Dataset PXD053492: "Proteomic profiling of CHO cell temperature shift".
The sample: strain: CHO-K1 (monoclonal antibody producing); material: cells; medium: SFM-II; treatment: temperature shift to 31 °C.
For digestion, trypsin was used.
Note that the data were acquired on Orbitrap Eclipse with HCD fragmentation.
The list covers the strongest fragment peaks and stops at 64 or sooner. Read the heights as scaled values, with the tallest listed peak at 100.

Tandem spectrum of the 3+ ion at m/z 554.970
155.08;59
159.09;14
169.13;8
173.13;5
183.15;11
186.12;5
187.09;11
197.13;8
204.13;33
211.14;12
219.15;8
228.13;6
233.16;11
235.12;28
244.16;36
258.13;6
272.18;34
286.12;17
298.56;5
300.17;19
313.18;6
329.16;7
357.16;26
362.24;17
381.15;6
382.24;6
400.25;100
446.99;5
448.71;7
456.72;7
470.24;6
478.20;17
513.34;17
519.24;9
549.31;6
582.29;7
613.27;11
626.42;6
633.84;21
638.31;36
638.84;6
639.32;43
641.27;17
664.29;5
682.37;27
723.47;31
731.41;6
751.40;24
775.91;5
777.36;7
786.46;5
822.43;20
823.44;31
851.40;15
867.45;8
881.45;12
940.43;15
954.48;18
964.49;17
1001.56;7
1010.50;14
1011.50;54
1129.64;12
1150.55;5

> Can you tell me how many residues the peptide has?
Number of residues: 14.

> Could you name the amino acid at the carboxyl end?
It is lysine (K).

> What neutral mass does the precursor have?
1661.888 Da, where the mass equals 3 times (m/z − 1.00728).

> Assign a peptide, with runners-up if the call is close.
  IWPHQDYPLIPVGK (prob. 99%)

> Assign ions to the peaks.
{"159.09": "immonium W", "186.12": "y2-H2O", "204.13": "y2", "272.18": "a2", "300.17": "b2", "362.24": "y7²⁺", "381.15": "int(HQD)", "382.24": "y4-H2O", "400.25": "y4", "478.20": "int(PHQD)", "513.34": "y5", "519.24": "b8²⁺", "626.42": "y6", "633.84": "y11²⁺", "641.27": "int(PHQDY)", "682.37": "y12²⁺", "723.47": "y7", "777.36": "b6", "940.43": "b7", "1001.56": "y9", "1129.64": "y10", "1150.55": "b9"}

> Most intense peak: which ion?
The annotation at m/z 400.25 is y4, which stands for the last 4 residues (PVGK), charge 1+.